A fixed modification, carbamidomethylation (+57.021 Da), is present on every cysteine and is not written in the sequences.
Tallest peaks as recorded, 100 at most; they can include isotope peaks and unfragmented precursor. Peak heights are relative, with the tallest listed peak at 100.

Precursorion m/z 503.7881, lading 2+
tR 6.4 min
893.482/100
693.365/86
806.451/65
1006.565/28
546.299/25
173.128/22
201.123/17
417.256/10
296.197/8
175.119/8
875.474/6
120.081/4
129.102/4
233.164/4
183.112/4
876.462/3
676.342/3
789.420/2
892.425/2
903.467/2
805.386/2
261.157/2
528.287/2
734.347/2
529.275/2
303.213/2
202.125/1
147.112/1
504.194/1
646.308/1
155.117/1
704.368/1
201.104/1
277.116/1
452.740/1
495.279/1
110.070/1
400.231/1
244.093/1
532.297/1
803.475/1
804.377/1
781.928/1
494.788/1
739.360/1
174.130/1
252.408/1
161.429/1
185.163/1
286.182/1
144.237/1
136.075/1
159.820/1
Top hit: ISLFENKR (99%)
Intensity explained: 92%
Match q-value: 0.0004
Neutral mass: 1005.562 Da
Order not shown by the fragments: none
Matched peaks: y1 = 175.12, y2 = 303.21, y3 = 417.26, y4 = 546.30, y5 = 693.37, y6 = 806.45, y7 = 893.48, b2 = 201.12, y3-NH3 = 400.23, y4-H2O = 528.29, y4-NH3 = 529.28, y5-NH3 = 676.34, y6-NH3 = 789.42, y7-H2O = 875.47, y7-NH3 = 876.46, b2-H2O = 183.11, b3-H2O = 296.20, a2 = 173.13, precursor = 1006.57, int. LF-CO = 233.16, int. EN = 244.09, int. LF = 261.16, int. FE = 277.12, immonium F = 120.08, a2 isotope = 174.13, b2 isotope = 202.13

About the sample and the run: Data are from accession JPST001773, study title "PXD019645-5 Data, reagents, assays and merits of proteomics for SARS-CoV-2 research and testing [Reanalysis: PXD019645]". Proteins were digested with trypsin. Spectra from Orbitrap Fusion Lumos.